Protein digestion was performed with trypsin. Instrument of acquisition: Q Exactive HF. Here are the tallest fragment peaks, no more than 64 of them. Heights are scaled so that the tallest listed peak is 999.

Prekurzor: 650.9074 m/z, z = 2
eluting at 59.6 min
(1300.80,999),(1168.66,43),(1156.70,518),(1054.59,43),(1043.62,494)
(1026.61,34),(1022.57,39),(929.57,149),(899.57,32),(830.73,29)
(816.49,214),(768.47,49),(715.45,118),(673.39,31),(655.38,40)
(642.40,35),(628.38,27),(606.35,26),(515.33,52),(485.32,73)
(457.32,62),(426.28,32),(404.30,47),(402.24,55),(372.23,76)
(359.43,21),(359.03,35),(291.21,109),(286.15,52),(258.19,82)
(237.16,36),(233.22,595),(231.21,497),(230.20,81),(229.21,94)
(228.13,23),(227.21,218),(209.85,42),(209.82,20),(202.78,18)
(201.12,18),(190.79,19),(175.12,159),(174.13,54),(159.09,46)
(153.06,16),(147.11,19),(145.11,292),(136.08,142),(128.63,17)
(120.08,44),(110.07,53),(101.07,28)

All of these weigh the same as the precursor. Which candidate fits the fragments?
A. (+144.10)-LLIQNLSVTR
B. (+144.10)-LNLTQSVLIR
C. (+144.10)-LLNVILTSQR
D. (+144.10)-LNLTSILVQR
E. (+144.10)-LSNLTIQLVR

D, that is, (+144.10)-LNLTSILVQR. Matched b and y ions: 3 for A, 8 for B, 5 for C, 11 for D and 4 for E.

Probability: 0.99
Fragment assignments: 1300.80 [prec], 1043.62 [y9], 145.11 [intact tag], 816.49 [y7], 175.12 [y1], 929.57 [y8], 715.45 [y6], 258.19 [b1], 230.20 [a1], 372.23 [b2], 485.32 [b3], 457.32 [a3], 402.24 [y3], 286.15 [y2-NH3], 515.33 [y4], 768.47 [b6-H2O], 655.38 [b5-H2O], 642.40 [prec-NH3++], 899.57 [b7], 101.07 [Q immonium]